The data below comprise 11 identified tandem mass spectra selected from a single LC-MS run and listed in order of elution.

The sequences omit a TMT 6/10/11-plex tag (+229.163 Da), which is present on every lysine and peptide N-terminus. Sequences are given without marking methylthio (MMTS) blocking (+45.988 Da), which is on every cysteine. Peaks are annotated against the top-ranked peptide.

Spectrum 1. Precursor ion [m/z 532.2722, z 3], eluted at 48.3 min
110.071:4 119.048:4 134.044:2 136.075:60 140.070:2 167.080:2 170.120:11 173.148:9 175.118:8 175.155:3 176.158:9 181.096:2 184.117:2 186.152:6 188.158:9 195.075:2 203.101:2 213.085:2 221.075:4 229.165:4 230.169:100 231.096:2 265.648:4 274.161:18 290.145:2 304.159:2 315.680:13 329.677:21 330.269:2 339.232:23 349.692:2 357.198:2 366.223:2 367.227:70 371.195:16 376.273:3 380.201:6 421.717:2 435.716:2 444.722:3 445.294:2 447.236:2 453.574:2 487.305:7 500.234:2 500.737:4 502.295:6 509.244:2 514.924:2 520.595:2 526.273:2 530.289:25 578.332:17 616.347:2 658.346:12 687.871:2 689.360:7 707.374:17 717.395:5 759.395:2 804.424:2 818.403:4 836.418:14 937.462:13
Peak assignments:
* 110.071 = Imm-H
* 134.044 = y1
* 136.075 = Imm-Y
* 184.117 = b1^2
* 203.101 = int(TE-CO)
* 213.085 = int(TE-H2O)
* 221.075 = y2
* 230.169 = whole tag
* 231.096 = int(TE)
* 265.648 = b2^2
* 329.677 = b3^2
* 339.232 = a1
* 367.227 = b1
* 371.195 = b4-H2O^2
* 380.201 = b4^2
* 435.716 = b5-H2O^2
* 444.722 = b5^2
* 445.294 = int(KS)
* 487.305 = int(EK)
* 500.234 = b6-H2O^2
* 502.295 = a2
* 509.244 = b6^2
* 526.273 = parent-H2O^3
* 530.289 = b2
* 578.332 = y3
* 616.347 = int(EEK)
* 658.346 = b3
* 687.871 = b7^2
* 689.360 = y4-H2O
* 707.374 = y4
* 717.395 = int(TEEK)
* 759.395 = b4
* 818.403 = y5-H2O
* 836.418 = y5
* 937.462 = y6
Sequence: HYQTEEKSD - 99%
Cleavages seen: 8 of 8
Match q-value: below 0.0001
Residues the ladder does not order: none

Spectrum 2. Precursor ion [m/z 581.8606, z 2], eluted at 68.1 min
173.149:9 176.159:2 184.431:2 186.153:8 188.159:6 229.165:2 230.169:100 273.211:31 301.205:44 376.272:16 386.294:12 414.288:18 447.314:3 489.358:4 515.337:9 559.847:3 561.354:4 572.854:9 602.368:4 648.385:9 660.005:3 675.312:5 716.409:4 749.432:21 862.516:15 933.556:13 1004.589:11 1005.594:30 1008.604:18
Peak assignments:
* 230.169 = whole tag
* 273.211 = a1
* 301.205 = b1
* 376.272 = y1
* 386.294 = a2
* 414.288 = b2
* 447.314 = y2
* 515.337 = b3
* 561.354 = y3
* 572.854 = parent-H2O^2
* 602.368 = b4
* 648.385 = y4
* 716.409 = b5
* 749.432 = y5
* 862.516 = y6
Sequence: AITSNAK - 99%
Cleavages seen: 6 of 6
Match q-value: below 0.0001
Residues the ladder does not order: none

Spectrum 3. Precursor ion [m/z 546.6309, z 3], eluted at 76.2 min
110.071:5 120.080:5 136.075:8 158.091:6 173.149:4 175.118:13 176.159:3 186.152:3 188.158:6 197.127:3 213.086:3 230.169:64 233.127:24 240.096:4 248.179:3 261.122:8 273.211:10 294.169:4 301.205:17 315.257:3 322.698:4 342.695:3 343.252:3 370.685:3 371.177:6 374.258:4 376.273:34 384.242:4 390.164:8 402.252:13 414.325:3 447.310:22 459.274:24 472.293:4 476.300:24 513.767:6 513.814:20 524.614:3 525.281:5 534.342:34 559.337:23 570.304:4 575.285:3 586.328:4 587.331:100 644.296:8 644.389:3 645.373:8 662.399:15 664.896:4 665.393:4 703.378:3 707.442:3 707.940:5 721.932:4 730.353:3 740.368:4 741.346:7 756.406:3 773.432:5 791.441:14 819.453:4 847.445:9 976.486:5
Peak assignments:
* 136.075 = Imm-Y
* 230.169 = whole tag
* 233.127 = int(PY-CO)
* 261.122 = int(PY)
* 273.211 = a1
* 301.205 = b1
* 322.698 = y4-H2O^2
* 374.258 = a2
* 376.273 = y1
* 384.242 = b2-H2O
* 390.164 = int(PYE)
* 402.252 = b2
* 447.310 = y2
* 459.274 = b3
* 534.342 = y3
* 559.337 = a4
* 570.304 = b4-NH3
* 587.331 = b4
* 644.389 = y4-H2O
* 645.373 = y4-NH3
* 662.399 = y4
* 773.432 = y5-H2O
* 791.441 = y5
* 819.453 = a6
* 847.445 = b6
* 976.486 = b7
Sequence: ATGQPYEQSAK - 99%
Cleavages seen: 9 of 10
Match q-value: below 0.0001
Residues the ladder does not order: P5-Y6

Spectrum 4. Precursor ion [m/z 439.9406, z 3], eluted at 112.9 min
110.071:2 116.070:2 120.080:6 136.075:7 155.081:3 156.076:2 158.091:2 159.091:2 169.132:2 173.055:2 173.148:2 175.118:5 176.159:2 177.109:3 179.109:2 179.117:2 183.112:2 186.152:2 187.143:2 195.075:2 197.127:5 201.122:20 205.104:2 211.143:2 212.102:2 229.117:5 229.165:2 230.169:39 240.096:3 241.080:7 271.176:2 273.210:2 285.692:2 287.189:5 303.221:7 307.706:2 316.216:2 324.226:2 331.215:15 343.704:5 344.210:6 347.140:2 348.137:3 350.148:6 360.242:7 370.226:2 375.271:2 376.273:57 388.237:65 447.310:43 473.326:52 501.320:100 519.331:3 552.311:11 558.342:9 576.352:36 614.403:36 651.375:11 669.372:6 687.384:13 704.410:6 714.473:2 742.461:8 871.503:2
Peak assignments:
* 230.169 = whole tag
* 303.221 = a1
* 331.215 = b1
* 343.704 = y4-H2O^2
* 360.242 = a2
* 370.226 = b2-H2O
* 376.273 = y1
* 388.237 = b2
* 447.310 = y2
* 473.326 = a3
* 501.320 = b3
* 558.342 = y3-H2O
* 576.352 = y3
* 614.403 = b4
* 687.384 = y4-NH3
* 704.410 = y4
* 742.461 = b5
* 871.503 = b6
Sequence: TGILQEAK - 99%
Cleavages seen: 7 of 7
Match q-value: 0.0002
Residues the ladder does not order: none

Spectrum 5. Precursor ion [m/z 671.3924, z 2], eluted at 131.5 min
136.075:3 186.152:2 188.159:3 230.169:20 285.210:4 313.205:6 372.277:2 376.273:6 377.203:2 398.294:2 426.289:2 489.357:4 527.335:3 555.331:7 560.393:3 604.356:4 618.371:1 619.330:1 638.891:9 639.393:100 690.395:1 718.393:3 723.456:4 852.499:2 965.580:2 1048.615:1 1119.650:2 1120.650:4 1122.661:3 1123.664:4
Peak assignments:
* 136.075 = Imm-Y
* 230.169 = whole tag
* 376.273 = y1
* 377.203 = b1
* 426.289 = b2-CH4SO
* 489.357 = y2
* 555.331 = b3-CH4SO
* 560.393 = y3
* 619.330 = b3
* 639.393 = parent-CH4SO^2
* 718.393 = b4-CH4SO
* 723.456 = y4
* 852.499 = y5
* 965.580 = y6
Sequence: M[Oxidation]LEYALK - 90%
Cleavages seen: 6 of 6
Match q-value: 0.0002
Residues the ladder does not order: none

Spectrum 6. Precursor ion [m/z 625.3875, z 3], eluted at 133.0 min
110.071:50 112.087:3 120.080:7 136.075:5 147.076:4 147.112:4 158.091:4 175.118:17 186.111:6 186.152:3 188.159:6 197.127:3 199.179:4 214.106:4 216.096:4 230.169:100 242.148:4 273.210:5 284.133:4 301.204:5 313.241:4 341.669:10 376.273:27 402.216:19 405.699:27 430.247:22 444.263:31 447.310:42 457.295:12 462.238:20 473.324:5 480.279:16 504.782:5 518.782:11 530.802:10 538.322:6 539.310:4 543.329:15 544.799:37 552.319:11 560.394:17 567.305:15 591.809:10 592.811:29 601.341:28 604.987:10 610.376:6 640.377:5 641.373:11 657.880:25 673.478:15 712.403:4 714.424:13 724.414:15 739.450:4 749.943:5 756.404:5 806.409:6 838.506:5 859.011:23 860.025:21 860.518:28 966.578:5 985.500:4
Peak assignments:
* 230.169 = whole tag
* 376.273 = y1
* 402.216 = b2
* 447.310 = y2
* 480.279 = b5^2
* 544.799 = b6^2
* 560.394 = y3
* 601.341 = b7^2
* 657.880 = b8^2
* 673.478 = y4
* 714.424 = b9^2
* 749.943 = b10^2
Sequence: GDKAEEIIIAK - 99%
Cleavages seen: 7 of 10
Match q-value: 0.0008
Residues the ladder does not order: G1-D2, K3-E5

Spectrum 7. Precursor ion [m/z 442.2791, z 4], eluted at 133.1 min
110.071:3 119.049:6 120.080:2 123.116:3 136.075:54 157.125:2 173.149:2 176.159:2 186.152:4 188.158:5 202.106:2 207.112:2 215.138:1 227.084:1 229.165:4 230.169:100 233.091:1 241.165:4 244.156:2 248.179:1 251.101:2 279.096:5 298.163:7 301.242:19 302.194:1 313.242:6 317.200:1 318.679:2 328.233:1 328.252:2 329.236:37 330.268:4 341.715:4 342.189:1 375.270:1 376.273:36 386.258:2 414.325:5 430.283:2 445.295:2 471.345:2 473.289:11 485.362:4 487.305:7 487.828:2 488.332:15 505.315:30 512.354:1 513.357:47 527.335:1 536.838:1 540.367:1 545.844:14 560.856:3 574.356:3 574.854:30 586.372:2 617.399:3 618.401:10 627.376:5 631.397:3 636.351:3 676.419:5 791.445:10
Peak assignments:
* 136.075 = Imm-Y
* 230.169 = whole tag
* 244.156 = y2-H2O^2
* 251.101 = int(YD-CO)
* 279.096 = int(YD)
* 301.242 = a1
* 329.236 = b1
* 376.273 = y1
* 414.325 = a2
* 445.295 = int(DK-CO)
* 471.345 = int(KL)
* 473.289 = int(DK)
* 485.362 = a3
* 487.305 = y2-H2O
* 488.332 = y4^2
* 505.315 = y2
* 513.357 = b3
* 536.838 = y5-H2O^2
* 545.844 = y5^2
* 574.854 = b6^2
* 586.372 = int(DKL)
* 618.401 = y3
* 627.376 = y6^2
* 631.397 = b7^2
* 636.351 = int(YDK)
* 676.419 = b4
* 791.445 = b5
Sequence: VLAYDKLEK - 99%
Cleavages seen: 7 of 8
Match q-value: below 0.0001
Residues the ladder does not order: L2-A3

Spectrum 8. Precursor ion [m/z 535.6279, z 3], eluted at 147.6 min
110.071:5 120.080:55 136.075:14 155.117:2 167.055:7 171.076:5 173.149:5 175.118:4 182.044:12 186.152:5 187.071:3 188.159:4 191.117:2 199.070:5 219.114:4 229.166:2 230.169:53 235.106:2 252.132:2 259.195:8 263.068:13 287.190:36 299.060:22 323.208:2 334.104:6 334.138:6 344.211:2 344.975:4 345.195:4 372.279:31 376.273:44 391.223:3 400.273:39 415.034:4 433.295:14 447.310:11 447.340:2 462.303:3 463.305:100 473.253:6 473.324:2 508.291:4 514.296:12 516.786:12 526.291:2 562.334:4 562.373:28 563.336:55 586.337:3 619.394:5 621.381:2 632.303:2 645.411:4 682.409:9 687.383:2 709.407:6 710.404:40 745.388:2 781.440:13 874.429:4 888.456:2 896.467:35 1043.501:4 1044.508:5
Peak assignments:
* 120.080 = Imm-F
* 136.075 = Imm-Y
* 187.071 = int(AD)
* 230.169 = whole tag
* 259.195 = a1
* 263.068 = int(DM[Oxidation])
* 287.190 = b1
* 334.104 = int(ADM[Oxidation])
* 334.138 = int(FAD)
* 372.279 = a2
* 376.273 = y1
* 400.273 = b2
* 463.305 = y2
* 514.296 = parent-CH4SO^3
* 562.373 = y3
* 563.336 = b3
* 645.411 = y4-CH4SO
* 682.409 = a4
* 709.407 = y4
* 710.404 = b4
* 781.440 = b5
* 896.467 = b6
* 1043.501 = b7
* 1044.508 = b7 M+1
Sequence: GIYFADM[Oxidation]VSK - 99%
Cleavages seen: 9 of 9
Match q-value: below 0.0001
Residues the ladder does not order: none

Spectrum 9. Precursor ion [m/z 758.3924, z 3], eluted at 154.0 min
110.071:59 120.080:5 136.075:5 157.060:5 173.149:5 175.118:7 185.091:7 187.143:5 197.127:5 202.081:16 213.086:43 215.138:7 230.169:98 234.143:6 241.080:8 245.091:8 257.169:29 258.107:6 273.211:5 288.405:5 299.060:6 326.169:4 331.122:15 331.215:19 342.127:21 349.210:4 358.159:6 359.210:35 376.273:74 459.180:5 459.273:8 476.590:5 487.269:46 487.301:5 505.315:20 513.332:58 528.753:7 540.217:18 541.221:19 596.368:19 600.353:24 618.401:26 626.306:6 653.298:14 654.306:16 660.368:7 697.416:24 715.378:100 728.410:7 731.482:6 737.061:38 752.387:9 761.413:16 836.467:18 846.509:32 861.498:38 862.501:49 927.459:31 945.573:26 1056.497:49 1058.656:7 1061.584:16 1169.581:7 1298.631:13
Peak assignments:
* 110.071 = Imm-H
* 185.091 = int(DP-CO)
* 187.143 = int(TI-CO)
* 197.127 = int(TI-H2O)
* 213.086 = int(DP)
* 215.138 = int(TI)
* 230.169 = whole tag
* 257.169 = y2^2
* 326.169 = int(LDP)
* 331.215 = a1
* 342.127 = int(PDE)
* 358.159 = int(DEL)
* 359.210 = b1
* 376.273 = y1
* 459.273 = a2
* 487.269 = b2
* 513.332 = y2
* 596.368 = y3-CH4SO
* 600.353 = b3
* 660.368 = y3
* 697.416 = y4-CH4SO
* 715.378 = b4
* 737.061 = parent-CH4SO^3
* 752.387 = parent-H2O^3
* 761.413 = y4
* 927.459 = b6
* 1056.497 = b7
* 1169.581 = b8
* 1298.631 = b9
Sequence: EQLDPDELETITM[Oxidation]HK - 99%
Cleavages seen: 12 of 14
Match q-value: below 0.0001
Residues the ladder does not order: P5-D6, T10-I11

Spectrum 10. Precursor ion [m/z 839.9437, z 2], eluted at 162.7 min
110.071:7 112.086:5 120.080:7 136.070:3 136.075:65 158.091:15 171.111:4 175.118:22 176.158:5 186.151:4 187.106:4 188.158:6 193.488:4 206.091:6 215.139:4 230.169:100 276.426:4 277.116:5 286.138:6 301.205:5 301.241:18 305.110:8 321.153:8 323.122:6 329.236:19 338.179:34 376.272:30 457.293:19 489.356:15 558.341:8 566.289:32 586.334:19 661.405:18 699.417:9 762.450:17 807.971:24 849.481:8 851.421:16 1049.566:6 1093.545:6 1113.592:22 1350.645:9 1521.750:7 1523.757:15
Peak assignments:
* 112.086 = Imm-R-NH3
* 136.075 = Imm-Y
* 158.091 = y1-NH3
* 171.111 = int(GL)
* 175.118 = y1
* 230.169 = whole tag
* 286.138 = int(GLD)
* 301.241 = a1
* 321.153 = y2-NH3
* 329.236 = b1
* 338.179 = y2
* 457.293 = b2
* 558.341 = a3
* 566.289 = y4
* 586.334 = b3
* 699.417 = b4
* 851.421 = y7
* 1093.545 = y9
* 1113.592 = b8
* 1350.645 = y11
Sequence: VQELEGLDVEYR - 99%
Cleavages seen: 8 of 11
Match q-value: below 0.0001
Residues the ladder does not order: G6-D8, V9-E10

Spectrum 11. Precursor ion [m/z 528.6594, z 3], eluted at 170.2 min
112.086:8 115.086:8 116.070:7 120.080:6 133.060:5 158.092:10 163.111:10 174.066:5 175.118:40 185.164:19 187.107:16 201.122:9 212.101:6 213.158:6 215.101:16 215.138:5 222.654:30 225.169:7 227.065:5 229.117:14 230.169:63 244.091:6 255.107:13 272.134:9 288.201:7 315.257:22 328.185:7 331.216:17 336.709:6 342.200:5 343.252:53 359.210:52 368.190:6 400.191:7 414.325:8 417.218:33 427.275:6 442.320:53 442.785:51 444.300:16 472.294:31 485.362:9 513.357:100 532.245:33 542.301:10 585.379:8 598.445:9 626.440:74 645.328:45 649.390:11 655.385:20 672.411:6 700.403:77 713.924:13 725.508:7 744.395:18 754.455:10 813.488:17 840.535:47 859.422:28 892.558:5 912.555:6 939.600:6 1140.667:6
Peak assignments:
* 112.086 = Imm-R-NH3
* 158.092 = y1-NH3
* 175.118 = y1
* 222.654 = y3^2
* 230.169 = whole tag
* 288.201 = y2
* 328.185 = int(DLV)
* 331.216 = a1
* 336.709 = y5^2
* 342.200 = int(IID)
* 359.210 = b1
* 427.275 = y3-NH3
* 442.785 = y7^2
* 444.300 = y3
* 472.294 = b2
* 542.301 = y4-NH3
* 585.379 = b3
* 655.385 = y5-NH3
* 672.411 = y5
* 700.403 = b4
* 754.455 = y6-NH3
* 813.488 = b5
* 912.555 = b6
* 1140.667 = b8
Sequence: EIIDLVLDRIR - 99%
Cleavages seen: 9 of 10
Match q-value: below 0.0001
Residues the ladder does not order: L7-D8
Probably co-isolated: LVAIVDVIDQNR, 3+, precursor 528.65. Ions: y3 417.218, b2 442.320, b3 513.357, y4 532.245, b4 626.440, y5 645.328, b5 725.508, y6 744.395, b6 840.535, y7 859.422, b7 939.600

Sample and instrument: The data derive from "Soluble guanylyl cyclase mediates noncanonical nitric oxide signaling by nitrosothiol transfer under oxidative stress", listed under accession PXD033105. Species in the dataset: Mus musculus and Rattus norvegicus. The protein sample was treated with trypsin for digestion. Run on Q Exactive HF.